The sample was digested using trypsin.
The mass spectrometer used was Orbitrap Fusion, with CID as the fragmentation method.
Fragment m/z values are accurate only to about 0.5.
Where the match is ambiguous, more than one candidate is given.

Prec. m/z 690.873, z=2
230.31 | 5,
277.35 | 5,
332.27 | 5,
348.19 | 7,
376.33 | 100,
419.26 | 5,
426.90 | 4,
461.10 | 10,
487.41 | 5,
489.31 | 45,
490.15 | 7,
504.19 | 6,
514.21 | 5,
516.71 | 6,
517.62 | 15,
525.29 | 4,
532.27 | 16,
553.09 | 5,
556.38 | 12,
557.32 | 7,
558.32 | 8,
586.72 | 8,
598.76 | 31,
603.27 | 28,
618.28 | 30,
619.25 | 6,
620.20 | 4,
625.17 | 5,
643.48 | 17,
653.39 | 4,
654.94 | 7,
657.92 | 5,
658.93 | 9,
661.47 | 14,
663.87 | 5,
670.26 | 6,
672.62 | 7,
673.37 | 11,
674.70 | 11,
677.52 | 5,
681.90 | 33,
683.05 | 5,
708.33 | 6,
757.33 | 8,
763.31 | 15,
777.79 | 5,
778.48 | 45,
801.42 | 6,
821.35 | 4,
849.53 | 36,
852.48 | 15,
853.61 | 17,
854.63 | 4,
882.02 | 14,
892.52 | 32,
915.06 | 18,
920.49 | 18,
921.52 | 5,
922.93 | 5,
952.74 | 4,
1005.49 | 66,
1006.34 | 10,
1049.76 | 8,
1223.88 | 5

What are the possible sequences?
AIFEAAC(cam)ELK(tmt) (99%)

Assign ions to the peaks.
ion	m/z
y1	376.33
y2	489.31
y3	618.28
y4	778.48
y5	849.53
y6	920.49
y7^2	525.29
y8^2	598.76
b3	332.27
b4	461.10
b5	532.27
b6	603.27
b7	763.31
b8	892.52
b9	1005.49
b5-H2O	514.21
prec-H2O^2	681.90
y2 13C	490.15
y3 13C	619.25
y6 13C	921.52
b9 13C	1006.34

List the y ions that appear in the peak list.
y1, y2, y3, y4, y5, y6, y7 and y8.

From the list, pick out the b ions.
b3, b4, b5, b6, b7, b8 and b9.

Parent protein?
pyruvate, phosphate dikinase (PAPYR_9710, A0ABQ8UCJ7), residues 732 to 741 (shared; other genes: 1).